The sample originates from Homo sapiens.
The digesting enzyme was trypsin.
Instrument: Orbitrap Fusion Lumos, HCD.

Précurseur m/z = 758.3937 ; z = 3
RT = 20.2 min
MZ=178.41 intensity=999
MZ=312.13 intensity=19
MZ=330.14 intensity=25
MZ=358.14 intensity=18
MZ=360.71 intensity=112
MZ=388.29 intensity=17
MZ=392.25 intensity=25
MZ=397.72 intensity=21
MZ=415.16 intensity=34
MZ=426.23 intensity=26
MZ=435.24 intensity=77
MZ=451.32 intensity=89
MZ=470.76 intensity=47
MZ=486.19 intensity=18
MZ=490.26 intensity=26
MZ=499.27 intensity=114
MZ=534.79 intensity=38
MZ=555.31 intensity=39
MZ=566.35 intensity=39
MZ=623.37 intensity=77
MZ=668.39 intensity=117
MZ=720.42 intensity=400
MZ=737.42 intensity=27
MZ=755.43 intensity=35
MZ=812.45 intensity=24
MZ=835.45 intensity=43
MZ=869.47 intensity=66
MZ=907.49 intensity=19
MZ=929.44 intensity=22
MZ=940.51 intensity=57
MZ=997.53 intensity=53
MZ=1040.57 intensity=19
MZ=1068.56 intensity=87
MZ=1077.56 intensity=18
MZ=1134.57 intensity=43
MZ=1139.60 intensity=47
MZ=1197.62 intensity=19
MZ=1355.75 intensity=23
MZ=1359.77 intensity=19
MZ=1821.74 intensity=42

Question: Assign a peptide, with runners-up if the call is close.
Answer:
* [TMTpro]-SYLSGGAGAAGGGGADPGN[Deamidated]K[TMTpro] (prob. 0.99)

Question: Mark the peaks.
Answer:
720.42: y4
668.39: b3
360.71: y4++
451.32: y1
1068.56: b9
623.37: y3
869.47: b6
940.51: b7
997.53: b8
1139.60: b10
835.45: y5
1134.57: y10
566.35: y2
555.31: b2
755.43: b4
737.42: b4-H2O
392.25: b1
812.45: b5
1040.57: a9
1077.56: y9